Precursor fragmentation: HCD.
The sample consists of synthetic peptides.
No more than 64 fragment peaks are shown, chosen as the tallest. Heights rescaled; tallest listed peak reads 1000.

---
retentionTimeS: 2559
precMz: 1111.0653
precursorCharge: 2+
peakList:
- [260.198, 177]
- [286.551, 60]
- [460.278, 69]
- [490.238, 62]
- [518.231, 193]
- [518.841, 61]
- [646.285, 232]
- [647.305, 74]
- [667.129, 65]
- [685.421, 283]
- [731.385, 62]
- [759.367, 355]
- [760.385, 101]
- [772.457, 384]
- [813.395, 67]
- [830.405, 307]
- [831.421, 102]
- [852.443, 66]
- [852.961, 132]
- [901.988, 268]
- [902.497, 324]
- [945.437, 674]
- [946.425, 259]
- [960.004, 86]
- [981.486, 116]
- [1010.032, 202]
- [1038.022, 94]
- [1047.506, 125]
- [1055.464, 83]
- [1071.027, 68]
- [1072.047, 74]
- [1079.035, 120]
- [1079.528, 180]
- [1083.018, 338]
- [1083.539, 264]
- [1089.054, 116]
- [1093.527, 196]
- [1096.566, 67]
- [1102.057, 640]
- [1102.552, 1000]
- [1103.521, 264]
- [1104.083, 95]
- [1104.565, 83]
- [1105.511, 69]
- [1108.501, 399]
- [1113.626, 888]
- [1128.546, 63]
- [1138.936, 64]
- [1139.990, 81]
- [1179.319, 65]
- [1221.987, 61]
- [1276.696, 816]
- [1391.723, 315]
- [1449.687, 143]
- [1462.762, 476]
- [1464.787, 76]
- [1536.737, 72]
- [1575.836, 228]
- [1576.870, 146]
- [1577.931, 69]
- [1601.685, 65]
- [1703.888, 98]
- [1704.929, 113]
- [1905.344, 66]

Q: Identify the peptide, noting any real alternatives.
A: {"MATDVQLADYPLMSPKAELK": "99%"}

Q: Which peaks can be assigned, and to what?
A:
y2+ 260.198
y4+ 460.278
y6+ 685.421
y7+ 772.457
y10+ 1113.626
y11+ 1276.696
y12+ 1391.723
y13+ 1462.762
y14+ 1575.836
y15+ 1703.888
y15++ 852.443
y16++ 901.988
y18++ 1010.032
b5+ 518.231
b6+ 646.285
b7+ 759.367
b8+ 830.405
b9+ 945.437
b10+ 1108.501
b13+ 1449.687
b14+ 1536.737
b18++ 981.486
b19++ 1038.022
b8-NH3+ 813.395
parent-H2O++ 1102.057
parent-NH3++ 1102.552
y16++ isotope 902.497

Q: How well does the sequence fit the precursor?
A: The deviation from the calculated m/z of 1111.0658 is -0.4 ppm.